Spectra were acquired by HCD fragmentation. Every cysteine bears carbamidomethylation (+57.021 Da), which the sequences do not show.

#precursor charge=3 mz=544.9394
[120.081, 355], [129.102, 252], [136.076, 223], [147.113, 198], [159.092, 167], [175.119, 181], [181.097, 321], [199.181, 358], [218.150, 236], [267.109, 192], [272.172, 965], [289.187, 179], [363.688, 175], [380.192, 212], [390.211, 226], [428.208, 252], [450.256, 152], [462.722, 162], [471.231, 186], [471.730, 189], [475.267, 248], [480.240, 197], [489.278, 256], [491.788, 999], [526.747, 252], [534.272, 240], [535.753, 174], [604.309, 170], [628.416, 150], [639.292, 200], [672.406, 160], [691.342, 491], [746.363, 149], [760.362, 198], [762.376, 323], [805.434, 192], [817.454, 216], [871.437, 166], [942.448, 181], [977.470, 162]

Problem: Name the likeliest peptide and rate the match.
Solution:
- ILEHYSQASEWAAK (very strong)

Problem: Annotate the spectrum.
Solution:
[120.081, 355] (?), [129.102, 252] (y1-H2O), [136.076, 223] (imm(Y)), [147.113, 198] (y1), [159.092, 167] (imm(W)), [175.119, 181] (?), [181.097, 321] (?), [199.181, 358] (a2), [218.150, 236] (y2), [267.109, 192] (?), [272.172, 965] (?), [289.187, 179] (y3), [363.688, 175] (?), [380.192, 212] (int LEH), [390.211, 226] (?), [428.208, 252] (?), [450.256, 152] (?), [462.722, 162] (?), [471.231, 186] (?), [471.730, 189] (?), [475.267, 248] (y4), [480.240, 197] (?), [489.278, 256] (?), [491.788, 999] (?), [526.747, 252] (?), [534.272, 240] (?), [535.753, 174] (?), [604.309, 170] (y5), [628.416, 150] (?), [639.292, 200] (?), [672.406, 160] (?), [691.342, 491] (y6), [746.363, 149] (?), [760.362, 198] (y13^2+), [762.376, 323] (y7), [805.434, 192] (?), [817.454, 216] (?), [871.437, 166] (b7), [942.448, 181] (?), [977.470, 162] (y9)

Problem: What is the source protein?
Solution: Glucosamine-6-phosphate deaminase 1 (GNPDA1, P46926), residues 5 to 18.

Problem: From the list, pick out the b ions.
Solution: b7.

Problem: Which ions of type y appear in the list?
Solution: y1, y2, y3, y4, y5, y6, y7, y9 and y13.

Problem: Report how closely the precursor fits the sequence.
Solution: That is an error of +1.2 ppm, since the calculated m/z is 544.9387.